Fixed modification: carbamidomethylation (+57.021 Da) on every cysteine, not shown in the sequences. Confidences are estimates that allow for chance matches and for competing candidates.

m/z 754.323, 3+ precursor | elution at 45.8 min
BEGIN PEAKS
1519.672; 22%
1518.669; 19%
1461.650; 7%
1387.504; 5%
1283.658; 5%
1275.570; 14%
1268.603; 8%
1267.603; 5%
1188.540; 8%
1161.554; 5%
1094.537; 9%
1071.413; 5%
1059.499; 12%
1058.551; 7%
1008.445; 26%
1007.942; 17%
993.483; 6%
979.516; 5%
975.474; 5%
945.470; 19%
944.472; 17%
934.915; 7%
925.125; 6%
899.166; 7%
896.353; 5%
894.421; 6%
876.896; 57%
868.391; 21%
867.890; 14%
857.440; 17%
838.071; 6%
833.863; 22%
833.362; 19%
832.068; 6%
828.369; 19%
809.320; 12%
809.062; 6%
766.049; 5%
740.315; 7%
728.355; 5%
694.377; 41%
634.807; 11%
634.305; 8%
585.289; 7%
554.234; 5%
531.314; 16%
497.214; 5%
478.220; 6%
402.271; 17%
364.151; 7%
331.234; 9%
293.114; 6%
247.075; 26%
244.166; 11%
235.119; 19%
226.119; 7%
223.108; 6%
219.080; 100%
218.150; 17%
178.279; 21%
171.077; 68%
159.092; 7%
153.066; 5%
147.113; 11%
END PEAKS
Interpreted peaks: y1 at 147.113 | y2 at 218.150 | y3 at 331.234 | y4 at 402.271 | y5 at 531.314 | y6 at 694.377 | y7 at 857.440 | y8 at 944.472 | y9 at 1059.499 | y10 at 1188.540 | y11 at 1275.570 | y12 at 1461.650 | y13 at 1518.669 | y14++ at 828.369 | y15++ at 876.896 | y17++ at 1007.942 | b2 at 247.075 | y15-H2O++ at 867.890 | y15-NH3++ at 868.391 | a2 at 219.080 | internal PH at 235.119 | internal YE at 293.114 | internal YEA at 364.151 | internal PHGW at 478.220 | internal FDPH at 497.214 | imm. W at 159.092 | y8 13C at 945.470 | y17++ 13C at 1008.445 | y13 13C at 1519.672
Best hit: DMFDPHGWSEDSYYEALAK
Estimated confidence: confident, 99%
Not ruled out: -
Chemical formula: C102H137N23O34S
Calculated monoisotopic mass: 2259.9419 Da
Explained intensity: 64%
Cleavages seen: 16 of 18
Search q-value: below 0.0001
Measured neutral mass: 2259.947 Da
Residues the ladder does not order: D1-M2, F3-D4

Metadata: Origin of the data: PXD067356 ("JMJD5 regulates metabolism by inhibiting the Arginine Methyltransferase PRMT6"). The study's record names Homo sapiens and Mus musculus. Recorded for this sample: genotype: JMJD5 catalytically dead mutant. Cleaved with trypsin. Instrument: Orbitrap Fusion Lumos; fragmentation: HCD.